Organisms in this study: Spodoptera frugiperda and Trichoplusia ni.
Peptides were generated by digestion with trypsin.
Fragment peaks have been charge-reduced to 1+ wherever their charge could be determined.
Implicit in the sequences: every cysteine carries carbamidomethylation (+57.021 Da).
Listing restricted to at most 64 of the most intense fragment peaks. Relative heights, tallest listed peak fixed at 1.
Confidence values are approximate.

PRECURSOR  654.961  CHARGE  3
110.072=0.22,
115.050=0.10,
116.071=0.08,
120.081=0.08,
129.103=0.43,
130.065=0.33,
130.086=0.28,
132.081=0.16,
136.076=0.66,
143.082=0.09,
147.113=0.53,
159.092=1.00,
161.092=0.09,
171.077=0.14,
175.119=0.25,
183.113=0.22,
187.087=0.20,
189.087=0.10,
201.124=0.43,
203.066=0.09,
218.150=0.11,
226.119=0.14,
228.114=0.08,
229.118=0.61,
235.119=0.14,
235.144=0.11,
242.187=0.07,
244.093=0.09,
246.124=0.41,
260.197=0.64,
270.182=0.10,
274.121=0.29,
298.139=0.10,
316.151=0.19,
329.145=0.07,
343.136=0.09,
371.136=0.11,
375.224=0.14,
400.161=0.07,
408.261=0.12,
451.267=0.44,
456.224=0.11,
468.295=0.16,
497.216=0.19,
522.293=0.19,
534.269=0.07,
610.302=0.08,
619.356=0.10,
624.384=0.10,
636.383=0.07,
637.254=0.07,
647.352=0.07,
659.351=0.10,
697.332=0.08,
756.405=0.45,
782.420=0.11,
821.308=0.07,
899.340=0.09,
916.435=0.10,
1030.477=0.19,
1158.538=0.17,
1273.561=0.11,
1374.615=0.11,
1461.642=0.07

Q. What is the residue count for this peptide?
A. Number of residues: 17.

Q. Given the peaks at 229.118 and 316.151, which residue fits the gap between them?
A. Between the peaks lies a gap of 87.033, matching serine (S), for which the residue mass is 87.032.

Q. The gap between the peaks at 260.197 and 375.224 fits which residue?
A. Peak-to-peak difference 115.027; matches aspartate (D), residue mass 115.027.

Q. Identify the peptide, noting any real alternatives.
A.
1. IDSWSTDGANCPHFDLK	secure

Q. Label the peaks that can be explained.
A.
y1	147.113
y2	260.197
y3	375.224
y4	522.293
y5	659.351
y6	756.405
y7	916.435
y8	1030.477
y10	1158.538
y11	1273.561
y12	1374.615
y13	1461.642
b2	229.118
b3	316.151
y1-H2O	129.103
y1-NH3	130.086
y2-H2O	242.187
b3-H2O	298.139
a2	201.124
internal-ST-CO	161.092
internal-ST-H2O	171.077
internal-ST	189.087
internal-DS	203.066
internal-PH	235.119
internal-DGA	244.093
internal-SW-CO	246.124
internal-SW	274.121
internal-HFD	400.161
internal-PHFD	497.216
internal-PHFDL	610.302
imm H	110.072
imm F	120.081
imm W	159.092